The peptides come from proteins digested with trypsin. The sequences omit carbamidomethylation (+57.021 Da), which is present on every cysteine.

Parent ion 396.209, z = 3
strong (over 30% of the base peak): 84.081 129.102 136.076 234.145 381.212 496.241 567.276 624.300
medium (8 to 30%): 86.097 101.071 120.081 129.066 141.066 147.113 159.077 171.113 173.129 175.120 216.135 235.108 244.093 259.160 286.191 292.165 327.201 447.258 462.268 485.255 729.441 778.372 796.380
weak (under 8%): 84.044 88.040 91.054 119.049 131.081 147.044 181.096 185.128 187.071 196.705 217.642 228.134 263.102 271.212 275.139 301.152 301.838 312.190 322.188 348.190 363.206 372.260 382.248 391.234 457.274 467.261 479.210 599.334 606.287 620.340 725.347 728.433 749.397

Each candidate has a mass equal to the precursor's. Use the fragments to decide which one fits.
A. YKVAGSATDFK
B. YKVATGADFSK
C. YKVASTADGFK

YKVATGADFSK, candidate B. b and y ions with a match: 6 for A, 12 for B and 6 for C.

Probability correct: 0.99
Peak assignments:
mz,ion
84.08,imm K-NH3
88.04,imm D
101.07,int GA-CO
120.08,imm F
129.07,int GA
129.10,y1-H2O
131.08,int TG-CO
136.08,imm Y
141.07,int TG-H2O
147.11,y1
159.08,int TG
171.11,int VA
187.07,int AD
216.14,y2-H2O
234.15,y2
235.11,int FS
244.09,int GAD
263.10,int DF
275.14,b2-NH3
292.17,b2
301.15,int ATGA
363.21,y3-H2O
381.21,y3
391.23,b3
462.27,b4
479.21,y4-NH3
496.24,y4
567.28,y5
606.29,y6-H2O
620.34,b6
624.30,y6
725.35,y7
778.37,y8-H2O
796.38,y8